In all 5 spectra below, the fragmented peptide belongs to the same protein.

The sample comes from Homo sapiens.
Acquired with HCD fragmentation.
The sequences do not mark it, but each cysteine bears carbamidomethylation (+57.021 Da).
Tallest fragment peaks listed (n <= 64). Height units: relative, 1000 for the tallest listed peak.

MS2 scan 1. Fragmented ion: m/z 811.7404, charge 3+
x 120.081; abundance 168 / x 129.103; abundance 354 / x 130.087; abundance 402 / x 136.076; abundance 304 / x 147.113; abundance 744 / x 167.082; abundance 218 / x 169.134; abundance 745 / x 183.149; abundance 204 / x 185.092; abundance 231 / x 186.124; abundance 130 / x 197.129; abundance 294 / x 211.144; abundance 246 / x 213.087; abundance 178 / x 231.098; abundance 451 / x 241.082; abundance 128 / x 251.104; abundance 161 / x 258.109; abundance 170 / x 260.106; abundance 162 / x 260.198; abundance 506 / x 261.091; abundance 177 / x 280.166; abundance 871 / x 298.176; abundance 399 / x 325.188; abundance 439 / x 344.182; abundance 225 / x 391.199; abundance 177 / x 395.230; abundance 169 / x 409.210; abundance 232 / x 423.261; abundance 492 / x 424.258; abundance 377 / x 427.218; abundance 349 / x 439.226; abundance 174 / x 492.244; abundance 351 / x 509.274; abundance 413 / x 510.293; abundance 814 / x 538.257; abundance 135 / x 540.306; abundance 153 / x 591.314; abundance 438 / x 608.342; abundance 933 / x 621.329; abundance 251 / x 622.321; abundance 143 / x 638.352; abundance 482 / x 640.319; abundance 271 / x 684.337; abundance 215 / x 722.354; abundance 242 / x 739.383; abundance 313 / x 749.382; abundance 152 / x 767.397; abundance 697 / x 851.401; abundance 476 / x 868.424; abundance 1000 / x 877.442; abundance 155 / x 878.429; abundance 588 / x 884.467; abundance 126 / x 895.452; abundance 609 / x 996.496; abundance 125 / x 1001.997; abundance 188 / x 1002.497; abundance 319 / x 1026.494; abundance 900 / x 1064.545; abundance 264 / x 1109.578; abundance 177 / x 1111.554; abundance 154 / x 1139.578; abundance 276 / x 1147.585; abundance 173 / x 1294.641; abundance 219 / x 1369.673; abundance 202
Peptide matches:
  PSPLNVMEPVTELMQEQSYLK (prob. 98%)
Assignments: 868.424: b8 | 608.342: b6 | 1026.494: y8 | 280.166: internal SPL-H2O | 510.293: y4 | 169.134: internal PV-CO | 147.113: y1 | 767.397: y6 | 895.452: y7 | 878.429: y7-NH3 | 260.198: y2 | 423.261: y3 | 638.352: y5 | 851.401: b8-NH3 | 231.098: internal TE | 325.188: internal PLN | 591.314: b6-NH3 | 509.274: b5 | 130.087: y1-NH3 | 298.176: internal SPL | 424.258: internal PLNV | 129.103: y1-H2O | 492.244: b5-NH3 | 427.218: internal EPVT | 739.383: b7 | 136.076: immonium Y | 197.129: internal PV | 1139.578: y9 | 1064.545: b10 | 621.329: y5-NH3 | 211.144: internal PL | 722.354: b7-NH3 | 185.092: b2 | 344.182: internal TEL | 1294.641: b12 | 167.082: b2-H2O | 684.337: internal PLNVME | 183.149: internal PL-CO | 1369.673: y11 | 213.087: internal TE-H2O | 261.091: internal ME | 439.226: y7-H2O^2 | 1147.585: b11-H2O | 258.109: internal QE | 395.230: b4 | 260.106: internal MQ | 251.104: internal SY | 877.442: y7-H2O | 540.306: internal PVTEL | 749.382: y6-H2O

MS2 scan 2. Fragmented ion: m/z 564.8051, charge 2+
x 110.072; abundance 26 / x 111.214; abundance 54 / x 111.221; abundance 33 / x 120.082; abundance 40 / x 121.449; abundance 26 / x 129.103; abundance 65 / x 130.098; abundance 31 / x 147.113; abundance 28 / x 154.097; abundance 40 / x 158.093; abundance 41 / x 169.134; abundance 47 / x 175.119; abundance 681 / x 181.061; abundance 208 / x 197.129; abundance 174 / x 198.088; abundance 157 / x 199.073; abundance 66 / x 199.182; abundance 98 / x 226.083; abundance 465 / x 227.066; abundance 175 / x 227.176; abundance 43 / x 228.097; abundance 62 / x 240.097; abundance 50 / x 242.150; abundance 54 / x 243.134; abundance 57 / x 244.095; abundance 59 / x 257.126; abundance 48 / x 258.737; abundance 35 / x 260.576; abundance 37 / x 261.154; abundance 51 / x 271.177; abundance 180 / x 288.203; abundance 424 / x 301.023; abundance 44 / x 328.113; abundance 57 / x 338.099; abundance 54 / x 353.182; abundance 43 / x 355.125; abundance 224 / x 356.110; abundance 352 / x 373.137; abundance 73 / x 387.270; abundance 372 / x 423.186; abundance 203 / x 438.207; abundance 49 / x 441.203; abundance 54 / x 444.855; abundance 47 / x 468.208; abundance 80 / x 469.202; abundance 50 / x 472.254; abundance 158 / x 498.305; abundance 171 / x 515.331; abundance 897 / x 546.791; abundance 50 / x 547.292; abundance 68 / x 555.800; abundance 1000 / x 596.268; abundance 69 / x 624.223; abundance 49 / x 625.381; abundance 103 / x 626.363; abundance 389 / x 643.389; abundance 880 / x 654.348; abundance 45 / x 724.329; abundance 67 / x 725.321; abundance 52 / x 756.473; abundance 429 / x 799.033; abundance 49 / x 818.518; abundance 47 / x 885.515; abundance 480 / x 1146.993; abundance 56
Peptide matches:
  QDELQQVIR (prob. 99%)
Assignments: 555.800: parent-H2O^2 | 515.331: y4 | 643.389: y5 | 175.119: y1 | 885.515: y7 | 226.083: b2-H2O | 756.473: y6 | 288.203: y2 | 626.363: y5-NH3 | 387.270: y3 | 356.110: b3-NH3 | 355.125: b3-H2O | 271.177: y2-NH3 | 227.066: b2-NH3 | 498.305: y4-NH3 | 468.208: b4-H2O | 373.137: b3 | 596.268: b5-H2O | 724.329: b6-H2O | 244.095: b2 | 243.134: internal EL | 242.150: internal LQ | 257.126: internal QQ | 158.093: y1-NH3

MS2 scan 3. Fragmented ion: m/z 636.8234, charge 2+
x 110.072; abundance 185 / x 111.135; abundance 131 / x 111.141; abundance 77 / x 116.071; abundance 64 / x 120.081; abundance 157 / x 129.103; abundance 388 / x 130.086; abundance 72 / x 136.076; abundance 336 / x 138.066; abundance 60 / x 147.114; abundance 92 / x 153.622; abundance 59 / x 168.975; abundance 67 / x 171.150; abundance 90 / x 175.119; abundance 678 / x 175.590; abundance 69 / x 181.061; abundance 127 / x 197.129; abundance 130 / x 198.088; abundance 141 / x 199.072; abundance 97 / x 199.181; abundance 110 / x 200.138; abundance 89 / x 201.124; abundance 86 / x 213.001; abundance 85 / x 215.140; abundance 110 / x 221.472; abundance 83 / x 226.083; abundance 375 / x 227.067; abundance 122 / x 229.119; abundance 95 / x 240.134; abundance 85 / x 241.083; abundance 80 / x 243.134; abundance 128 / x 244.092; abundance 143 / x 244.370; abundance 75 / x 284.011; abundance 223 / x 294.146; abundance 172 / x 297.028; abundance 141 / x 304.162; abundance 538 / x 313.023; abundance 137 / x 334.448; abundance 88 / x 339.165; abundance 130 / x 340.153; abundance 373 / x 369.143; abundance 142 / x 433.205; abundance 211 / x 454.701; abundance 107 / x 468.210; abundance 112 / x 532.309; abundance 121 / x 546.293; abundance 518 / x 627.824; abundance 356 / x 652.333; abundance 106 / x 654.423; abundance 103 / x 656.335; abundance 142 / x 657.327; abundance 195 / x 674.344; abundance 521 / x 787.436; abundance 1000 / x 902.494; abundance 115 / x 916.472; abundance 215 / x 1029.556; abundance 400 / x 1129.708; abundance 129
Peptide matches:
  QDLELQLEER (prob. 99%)
Assignments: 787.436: y6 | 175.119: y1 | 304.162: y2 | 674.344: y5 | 546.293: y4 | 1029.556: y8 | 226.083: b2-H2O | 340.153: b3-NH3 | 627.824: parent-H2O^2 | 916.472: y7 | 433.205: y3 | 657.327: y5-NH3 | 244.092: b2 | 656.335: y5-H2O | 339.165: b3-H2O | 243.134: internal LE | 227.067: b2-NH3 | 468.210: b4-H2O | 215.140: internal LE-CO | 229.119: internal DL | 201.124: internal DL-CO

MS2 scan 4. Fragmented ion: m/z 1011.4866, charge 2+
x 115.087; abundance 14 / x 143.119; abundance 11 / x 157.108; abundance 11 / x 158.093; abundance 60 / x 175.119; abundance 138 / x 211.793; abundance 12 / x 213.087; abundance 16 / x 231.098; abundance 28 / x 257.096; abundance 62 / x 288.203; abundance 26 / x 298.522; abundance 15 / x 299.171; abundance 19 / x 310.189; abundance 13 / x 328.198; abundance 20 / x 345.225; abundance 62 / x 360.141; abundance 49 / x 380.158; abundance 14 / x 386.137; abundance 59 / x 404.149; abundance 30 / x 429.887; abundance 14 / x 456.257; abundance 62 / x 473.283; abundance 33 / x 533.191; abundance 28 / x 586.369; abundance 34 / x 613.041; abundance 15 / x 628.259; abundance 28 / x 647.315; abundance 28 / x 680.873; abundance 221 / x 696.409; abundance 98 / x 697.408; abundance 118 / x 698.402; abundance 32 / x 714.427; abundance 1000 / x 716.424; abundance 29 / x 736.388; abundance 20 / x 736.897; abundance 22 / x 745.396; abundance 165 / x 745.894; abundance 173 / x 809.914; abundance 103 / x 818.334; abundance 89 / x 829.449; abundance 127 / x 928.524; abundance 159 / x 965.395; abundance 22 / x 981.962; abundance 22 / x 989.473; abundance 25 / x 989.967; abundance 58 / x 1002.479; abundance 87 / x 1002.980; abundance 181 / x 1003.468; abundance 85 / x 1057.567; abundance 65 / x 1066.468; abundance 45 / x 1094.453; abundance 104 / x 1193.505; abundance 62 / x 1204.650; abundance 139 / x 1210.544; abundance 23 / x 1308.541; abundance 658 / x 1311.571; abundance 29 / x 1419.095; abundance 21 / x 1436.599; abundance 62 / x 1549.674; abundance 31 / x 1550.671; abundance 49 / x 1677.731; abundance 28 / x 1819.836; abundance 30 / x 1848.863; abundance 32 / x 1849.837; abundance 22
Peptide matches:
  (ac)-MTEEERFEVDQLQGLR (prob. 99%)
Assignments: 714.427: y6 | 1308.541: b10 | 680.873: y11^2 | 1002.980: parent-NH3^2 | 745.894: y12^2 13C | 745.396: y12^2 | 928.524: y8 | 1204.650: y10 | 175.119: y1 | 829.449: y7 | 697.408: y6-NH3 | 1094.453: b8 | 809.914: y13^2 | 818.334: b6 | 1002.479: parent-H2O^2 | 1057.567: y9 | 345.225: y3 | 257.096: b2-H2O | 1436.599: b11 | 1193.505: b9 | 456.257: y4-NH3 | 158.093: y1-NH3 | 386.137: b3-H2O | 360.141: internal TEE | 1550.671: b12 13C | 586.369: y5 | 473.283: y4 | 1549.674: b12 | 404.149: b3 | 231.098: internal TE | 533.191: b4 | 1677.731: b13 | 288.203: y2 | 965.395: b7 | 328.198: y3-NH3 | 736.388: y12-H2O^2 | 299.171: internal LQG | 213.087: internal TE-H2O | 157.108: y1-H2O

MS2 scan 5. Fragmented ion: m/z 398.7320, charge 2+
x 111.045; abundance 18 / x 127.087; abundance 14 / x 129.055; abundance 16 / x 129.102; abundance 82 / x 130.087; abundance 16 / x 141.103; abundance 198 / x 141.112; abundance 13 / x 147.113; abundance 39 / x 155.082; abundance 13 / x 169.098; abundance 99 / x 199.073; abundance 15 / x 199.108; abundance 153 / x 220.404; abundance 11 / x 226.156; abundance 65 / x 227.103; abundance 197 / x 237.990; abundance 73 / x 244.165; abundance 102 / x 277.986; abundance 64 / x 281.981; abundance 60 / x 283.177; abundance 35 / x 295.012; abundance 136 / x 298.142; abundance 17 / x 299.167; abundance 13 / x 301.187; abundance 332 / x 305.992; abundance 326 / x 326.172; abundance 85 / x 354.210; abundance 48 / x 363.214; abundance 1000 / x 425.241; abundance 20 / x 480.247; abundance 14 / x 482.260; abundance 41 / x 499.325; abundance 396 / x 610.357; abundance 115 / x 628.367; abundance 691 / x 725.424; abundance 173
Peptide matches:
  APEVVGPK (prob. 99%)
Assignments: 363.214: y7^2 | 628.367: y6 | 499.325: y5 | 301.187: y3 | 141.103: a2 | 227.103: internal PE | 725.424: y7 | 199.108: internal PE-CO | 610.357: y6-H2O | 244.165: y2 | 169.098: b2 | 326.172: internal PEV | 129.102: y1-H2O | 226.156: y2-H2O | 354.210: y7-H2O^2 | 482.260: internal PEVVG | 147.113: y1 | 283.177: y3-H2O | 425.241: internal PEVV | 298.142: b3 | 130.087: y1-NH3 | 127.087: internal GP-CO | 155.082: internal GP

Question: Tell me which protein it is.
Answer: Protein ITPRID2 (ITPRID2, P28290).

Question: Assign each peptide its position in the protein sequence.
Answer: MTEEERFEVDQLQGLR (993-1008), QDLELQLEER (1016-1025), PSPLNVMEPVTELMQEQSYLK (1062-1082), APEVVGPK (1184-1191), QDELQQVIR (1216-1224).

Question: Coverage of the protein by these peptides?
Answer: The peptides include 64 of the 1259 residues of the protein (5%).